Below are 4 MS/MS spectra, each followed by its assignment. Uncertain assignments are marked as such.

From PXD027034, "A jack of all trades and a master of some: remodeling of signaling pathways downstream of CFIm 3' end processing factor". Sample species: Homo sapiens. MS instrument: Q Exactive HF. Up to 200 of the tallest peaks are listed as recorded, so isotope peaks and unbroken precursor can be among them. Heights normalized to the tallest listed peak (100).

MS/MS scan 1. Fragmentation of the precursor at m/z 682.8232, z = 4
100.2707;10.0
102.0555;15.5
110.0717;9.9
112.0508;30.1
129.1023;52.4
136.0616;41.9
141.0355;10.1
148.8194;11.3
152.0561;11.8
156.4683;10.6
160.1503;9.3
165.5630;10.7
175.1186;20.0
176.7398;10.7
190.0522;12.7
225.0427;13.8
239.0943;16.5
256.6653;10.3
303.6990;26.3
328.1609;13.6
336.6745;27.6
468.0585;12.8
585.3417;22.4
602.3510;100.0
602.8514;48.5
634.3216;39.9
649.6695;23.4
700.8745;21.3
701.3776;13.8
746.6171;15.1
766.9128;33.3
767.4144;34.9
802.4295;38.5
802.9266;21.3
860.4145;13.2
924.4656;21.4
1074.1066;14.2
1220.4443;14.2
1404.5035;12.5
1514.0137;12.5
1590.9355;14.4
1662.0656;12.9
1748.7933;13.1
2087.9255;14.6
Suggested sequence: no peptide assigned

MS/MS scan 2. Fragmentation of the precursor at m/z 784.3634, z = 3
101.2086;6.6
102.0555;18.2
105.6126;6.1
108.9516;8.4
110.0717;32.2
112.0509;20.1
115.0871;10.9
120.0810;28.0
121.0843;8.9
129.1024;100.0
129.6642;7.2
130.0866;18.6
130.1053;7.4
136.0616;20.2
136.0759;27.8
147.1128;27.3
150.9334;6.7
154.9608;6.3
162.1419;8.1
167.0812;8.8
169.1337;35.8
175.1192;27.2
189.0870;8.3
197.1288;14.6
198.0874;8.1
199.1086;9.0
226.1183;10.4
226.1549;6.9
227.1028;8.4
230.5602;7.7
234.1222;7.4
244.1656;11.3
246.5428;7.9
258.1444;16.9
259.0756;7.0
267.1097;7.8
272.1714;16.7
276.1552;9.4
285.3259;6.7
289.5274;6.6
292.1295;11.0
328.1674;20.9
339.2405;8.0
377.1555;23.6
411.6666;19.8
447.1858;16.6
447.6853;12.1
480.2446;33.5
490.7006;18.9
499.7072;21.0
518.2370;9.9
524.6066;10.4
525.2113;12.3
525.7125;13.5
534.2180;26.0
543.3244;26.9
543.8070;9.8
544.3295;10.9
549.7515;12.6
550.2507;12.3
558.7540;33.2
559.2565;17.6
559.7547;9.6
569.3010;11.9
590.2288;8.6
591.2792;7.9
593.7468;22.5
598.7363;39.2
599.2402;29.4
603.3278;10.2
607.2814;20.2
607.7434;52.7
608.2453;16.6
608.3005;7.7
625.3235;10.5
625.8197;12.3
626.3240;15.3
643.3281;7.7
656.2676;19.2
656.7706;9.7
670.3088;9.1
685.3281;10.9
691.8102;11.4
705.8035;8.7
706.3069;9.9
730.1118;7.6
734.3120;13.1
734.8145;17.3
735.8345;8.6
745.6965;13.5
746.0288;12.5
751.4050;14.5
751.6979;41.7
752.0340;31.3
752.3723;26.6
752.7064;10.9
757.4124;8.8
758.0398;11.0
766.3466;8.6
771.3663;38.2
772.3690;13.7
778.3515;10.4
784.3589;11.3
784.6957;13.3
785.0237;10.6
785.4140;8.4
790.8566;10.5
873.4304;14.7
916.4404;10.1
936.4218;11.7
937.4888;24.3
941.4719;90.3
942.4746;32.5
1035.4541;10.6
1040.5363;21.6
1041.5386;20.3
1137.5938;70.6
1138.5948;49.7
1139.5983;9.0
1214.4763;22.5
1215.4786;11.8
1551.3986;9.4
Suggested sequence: AS(ph)RRSDSASSEPVGIYQGFEK, probability 55%; or ASRRS(ph)DSASSEPVGIYQGFEK, probability 40%
The doubt is over which residue is modified.
Species: Homo sapiens
Fragment ions under the best match: 147.1128 y1 +K, 276.1552 y2 +E, 480.2446 y4 +GF, 608.3005 y5 +Q, 771.3663 y6 +Y, 941.4719 y8 +GI, 1040.5363 y9 +V, 1137.5938 y10 +P, 569.3010 y10++, 377.1555 b6++, 499.7072 b9++ +SAS, 1214.4763 b11 +SE, 607.7434 b11++, 656.2676 b12++ +P, 705.8035 b13++ +V, 734.3120 b14++ +G, 790.8566 b15++ +I, 936.4218 b17++ +YQ, 129.1024 y1-H2O, 130.0866 y1-NH3, 258.1444 y2-H2O, 591.2792 y5-NH3, 534.2180 b4-NH3, 328.1674 b6-H3PO4++, 411.6666 b7-H2O++, 447.1858 b8-H2O++, 490.7006 b9-H2O++, 558.7540 b11-H3PO4++, 598.7363 b11-H2O++, 607.2814 b12-H3PO4++, 685.3281 b14-H3PO4++, 751.6979 parent-H3PO4+++, 778.3515 parent-H2O+++, 784.3589 parent+++, 169.1337 internal PV-CO, 197.1288 internal PV, 199.1086 internal EP-CO, 227.1028 internal EP, 292.1295 internal YQ, 102.0555 imm(E), 120.0810 imm(F), 136.0759 imm(Y), 130.1053 y1-H2O M+1, 447.6853 b8-H2O++ M+1, 559.2565 b11-H3PO4++ M+1, 559.7547 b11-H3PO4++ M+2, 599.2402 b11-H2O++ M+1, 608.2453 b11++ M+1, 656.7706 b12++ M+1, 706.3069 b13++ M+1, 734.8145 b14++ M+1, 752.0340 parent-H3PO4+++ M+1, 752.3723 parent-H3PO4+++ M+2, 752.7064 parent-H3PO4+++ M+3, 772.3690 y6 M+1, 784.6957 parent+++ M+1, 785.0237 parent+++ M+2, 942.4746 y8 M+1, 1041.5386 y9 M+1, 1138.5948 y10 M+1, 1139.5983 y10 M+2, 1215.4786 b11 M+1

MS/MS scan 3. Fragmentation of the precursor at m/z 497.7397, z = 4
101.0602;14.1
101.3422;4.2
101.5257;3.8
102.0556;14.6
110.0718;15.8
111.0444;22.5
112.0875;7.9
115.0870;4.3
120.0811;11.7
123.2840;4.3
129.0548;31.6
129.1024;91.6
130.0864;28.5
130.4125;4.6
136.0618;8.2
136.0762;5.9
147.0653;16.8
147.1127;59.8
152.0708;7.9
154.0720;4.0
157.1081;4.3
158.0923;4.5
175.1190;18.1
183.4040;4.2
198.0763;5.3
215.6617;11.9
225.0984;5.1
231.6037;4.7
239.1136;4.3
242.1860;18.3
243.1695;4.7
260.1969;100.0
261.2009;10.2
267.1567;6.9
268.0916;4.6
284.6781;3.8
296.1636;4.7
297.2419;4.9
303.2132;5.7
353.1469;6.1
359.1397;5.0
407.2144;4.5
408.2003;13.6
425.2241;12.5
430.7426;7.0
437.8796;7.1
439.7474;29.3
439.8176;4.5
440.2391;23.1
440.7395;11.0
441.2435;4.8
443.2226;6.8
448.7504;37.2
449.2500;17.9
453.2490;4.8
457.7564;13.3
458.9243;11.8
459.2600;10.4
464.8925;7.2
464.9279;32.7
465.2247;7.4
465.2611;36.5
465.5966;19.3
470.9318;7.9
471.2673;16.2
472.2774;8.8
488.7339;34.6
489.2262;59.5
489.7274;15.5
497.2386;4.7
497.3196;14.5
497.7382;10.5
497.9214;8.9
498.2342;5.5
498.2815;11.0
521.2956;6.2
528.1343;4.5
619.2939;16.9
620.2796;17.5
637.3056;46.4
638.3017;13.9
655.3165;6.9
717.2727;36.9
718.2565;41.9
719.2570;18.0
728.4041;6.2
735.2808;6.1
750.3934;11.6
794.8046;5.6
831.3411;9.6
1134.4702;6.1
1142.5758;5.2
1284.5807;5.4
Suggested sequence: no peptide assigned

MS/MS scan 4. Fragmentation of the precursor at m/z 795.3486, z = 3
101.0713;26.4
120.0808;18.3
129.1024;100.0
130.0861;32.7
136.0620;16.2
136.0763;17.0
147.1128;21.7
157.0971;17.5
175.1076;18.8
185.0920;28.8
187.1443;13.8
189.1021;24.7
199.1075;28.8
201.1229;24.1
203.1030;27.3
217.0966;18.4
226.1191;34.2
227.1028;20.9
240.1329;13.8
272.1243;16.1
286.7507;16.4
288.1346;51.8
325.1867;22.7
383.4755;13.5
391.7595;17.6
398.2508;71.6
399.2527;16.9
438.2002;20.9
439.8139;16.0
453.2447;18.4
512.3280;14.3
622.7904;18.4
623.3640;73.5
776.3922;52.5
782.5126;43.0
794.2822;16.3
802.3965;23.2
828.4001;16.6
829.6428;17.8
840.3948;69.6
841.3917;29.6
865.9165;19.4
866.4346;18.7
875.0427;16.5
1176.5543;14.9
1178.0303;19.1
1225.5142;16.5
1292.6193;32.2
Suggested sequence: not identified